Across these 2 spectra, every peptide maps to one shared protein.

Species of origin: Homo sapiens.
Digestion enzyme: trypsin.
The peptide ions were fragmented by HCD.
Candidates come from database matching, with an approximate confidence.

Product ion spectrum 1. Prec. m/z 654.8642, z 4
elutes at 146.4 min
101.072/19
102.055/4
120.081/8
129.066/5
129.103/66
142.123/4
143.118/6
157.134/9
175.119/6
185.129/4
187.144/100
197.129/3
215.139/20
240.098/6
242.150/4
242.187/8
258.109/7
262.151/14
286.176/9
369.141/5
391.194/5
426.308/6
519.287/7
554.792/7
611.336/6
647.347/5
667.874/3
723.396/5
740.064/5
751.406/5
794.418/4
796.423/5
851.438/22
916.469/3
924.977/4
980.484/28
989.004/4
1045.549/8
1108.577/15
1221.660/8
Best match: TLALKLQEQEQLLKEGFQKESR - confident, 99%
Fragment matches:
imm Q 101.072
imm E 102.055
imm F 120.081
int(LA-CO) 157.134
y1 175.119
int(LA) 185.129
a2 187.144
b2-H2O 197.129
b2 215.139
int(QE-H2O) 240.098
int(LQ) 242.150
int(LK) 242.187
int(QE) 258.109
y2 262.151
b3 286.176
y3 391.194
int(LALK) 426.308
y4 519.287
y9^2 554.792
y10^2 611.336
y5 647.347
y11^2 667.874
y12-NH3^2 723.396
y18^3 740.064
y6 794.418
y13^2 796.423
y7 851.438
y15-NH3^2 916.469
y15^2 924.977
y8 980.484
y16^2 989.004
y17^2 1045.549
y9 1108.577
y10 1221.660

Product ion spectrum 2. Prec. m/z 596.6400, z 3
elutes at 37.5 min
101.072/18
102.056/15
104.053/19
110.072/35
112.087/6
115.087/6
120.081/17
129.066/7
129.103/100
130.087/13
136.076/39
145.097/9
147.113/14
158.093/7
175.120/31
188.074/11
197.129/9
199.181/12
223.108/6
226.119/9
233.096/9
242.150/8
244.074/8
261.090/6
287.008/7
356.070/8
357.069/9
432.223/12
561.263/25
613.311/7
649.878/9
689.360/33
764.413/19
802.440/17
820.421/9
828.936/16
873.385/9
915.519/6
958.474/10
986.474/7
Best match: MENDRVQLLKEQER - confident, 99%
Fragment matches:
imm Q 101.072
imm E 102.056
imm M 104.053
imm R-NH3 112.087
y1-NH3 158.093
y1 175.120
a2 233.096
b2 261.090
y3 432.223
y4 561.263
y10^2 649.878
y5 689.360
y12^2 764.413
y6 802.440
y13-NH3^2 820.421
y13^2 828.936
b7 873.385
y7 915.519
a8 958.474
b8 986.474

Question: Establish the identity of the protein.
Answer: Guanylate-binding protein 1 (GBP1, P32455).

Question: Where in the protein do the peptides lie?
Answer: MENDRVQLLKEQER (535-548), TLALKLQEQEQLLKEGFQKESR (549-570).

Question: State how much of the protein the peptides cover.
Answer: Coverage = 36/592 residues = 6%.